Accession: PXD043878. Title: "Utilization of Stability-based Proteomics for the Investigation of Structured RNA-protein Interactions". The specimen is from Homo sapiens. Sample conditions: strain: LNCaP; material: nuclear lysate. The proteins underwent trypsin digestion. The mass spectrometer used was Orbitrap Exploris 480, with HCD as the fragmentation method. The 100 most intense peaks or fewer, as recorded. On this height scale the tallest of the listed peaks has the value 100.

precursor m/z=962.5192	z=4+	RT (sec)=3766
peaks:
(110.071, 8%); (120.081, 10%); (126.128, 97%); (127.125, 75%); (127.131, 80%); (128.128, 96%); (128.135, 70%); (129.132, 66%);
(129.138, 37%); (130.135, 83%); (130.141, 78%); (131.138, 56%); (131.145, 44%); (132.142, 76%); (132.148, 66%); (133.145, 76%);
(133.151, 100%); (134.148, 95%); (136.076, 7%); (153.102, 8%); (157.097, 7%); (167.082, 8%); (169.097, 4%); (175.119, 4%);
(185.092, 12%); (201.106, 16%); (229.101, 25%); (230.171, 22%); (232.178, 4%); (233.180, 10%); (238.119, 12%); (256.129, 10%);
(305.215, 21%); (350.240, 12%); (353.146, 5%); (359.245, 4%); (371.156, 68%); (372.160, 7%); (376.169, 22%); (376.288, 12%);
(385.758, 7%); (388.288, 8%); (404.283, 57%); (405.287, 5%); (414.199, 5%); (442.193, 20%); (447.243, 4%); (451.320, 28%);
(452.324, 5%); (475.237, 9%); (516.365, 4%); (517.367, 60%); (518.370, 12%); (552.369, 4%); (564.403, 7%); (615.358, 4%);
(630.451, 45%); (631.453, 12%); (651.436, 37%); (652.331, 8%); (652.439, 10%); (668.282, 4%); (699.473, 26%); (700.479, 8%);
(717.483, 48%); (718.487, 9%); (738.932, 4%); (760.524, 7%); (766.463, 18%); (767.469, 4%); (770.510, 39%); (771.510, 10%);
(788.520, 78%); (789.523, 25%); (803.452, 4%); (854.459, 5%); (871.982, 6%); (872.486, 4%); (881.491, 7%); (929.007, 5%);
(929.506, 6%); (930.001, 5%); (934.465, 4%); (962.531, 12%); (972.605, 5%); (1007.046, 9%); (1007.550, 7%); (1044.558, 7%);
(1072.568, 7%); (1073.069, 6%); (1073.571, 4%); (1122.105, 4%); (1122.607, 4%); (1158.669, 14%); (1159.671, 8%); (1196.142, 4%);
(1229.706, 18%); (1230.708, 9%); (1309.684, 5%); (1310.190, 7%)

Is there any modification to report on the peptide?
Yes: a TMTpro tag on the N-terminus, a TMTpro tag on K21, deamidation on N24 and a TMTpro tag on K27.

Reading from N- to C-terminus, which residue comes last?
K, that is, lysine.

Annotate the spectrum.
y(1) 451.320, y(2) 564.403, y(3) 651.436, y(4) 766.463, y(5) 881.491, y(6) 1044.558, y(7)^2+ 738.932, y(8)^2+ 803.452, y(9)^2+ 871.982, y(10)^2+ 929.007, y(12)^2+ 1007.046, y(13)^2+ 1072.568, y(14)^2+ 1122.105, y(17)^2+ 1309.684, b(1) 404.283, b(2) 517.367, b(3) 630.451, b(4) 717.483, b(5) 788.520, b(7) 972.605, b(9) 1158.669, b(10) 1229.706, b(4)-18 699.473, b(5)-18 770.510, a(1) 376.288, a(5) 760.524, internal GV 157.097, internal PS-18 167.082, internal AP 169.097, internal PS 185.092, internal PM-28 201.106, internal PM 229.101, internal SAP-18 238.119, internal SAP 256.129, internal PSAD 371.156, internal PMF 376.169, internal PSADA 442.193, internal PMFV 475.237, H immonium 110.071, F immonium 120.081, Y immonium 136.076, tag ion 305.215, tag reporter 126.128, tag reporter 127.125, tag reporter 127.131, tag reporter 128.128, tag reporter 128.135, tag reporter 129.132, tag reporter 129.138, tag reporter 130.135, tag reporter 130.141, tag reporter 131.138, tag reporter 131.145, tag reporter 132.142, tag reporter 132.148, tag reporter 133.145, tag reporter 133.151, tag reporter 134.148, internal PSAD iso1 372.160, b(1) iso1 405.287, y(1) iso1 452.324, b(2) iso1 518.370, b(3) iso1 631.453, y(3) iso1 652.439, b(4)-18 iso1 700.479, b(4) iso1 718.487, y(4) iso1 767.469, b(5)-18 iso1 771.510, b(5) iso1 789.523, y(9)^2+ iso1 872.486, y(10)^2+ iso1 929.506, y(10)^2+ iso2 930.001, y(12)^2+ iso1 1007.550, y(13)^2+ iso1 1073.069, y(13)^2+ iso2 1073.571, y(14)^2+ iso1 1122.607, b(9) iso1 1159.671, b(10) iso1 1230.708, y(17)^2+ iso1 1310.190

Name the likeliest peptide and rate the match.
[+304.2071]-VIISAPSADAPMFVMGVNHEK[+304.2071]YDN[+0.9840]SLK[+304.2071] - 99%

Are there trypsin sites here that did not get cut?
1 in total, after K21.

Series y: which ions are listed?
y1, y2, y3, y4, y5, y6, y7, y8, y9, y10, y12, y13, y14 and y17.

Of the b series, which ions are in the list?
b1, b2, b3, b4, b5, b7, b9 and b10.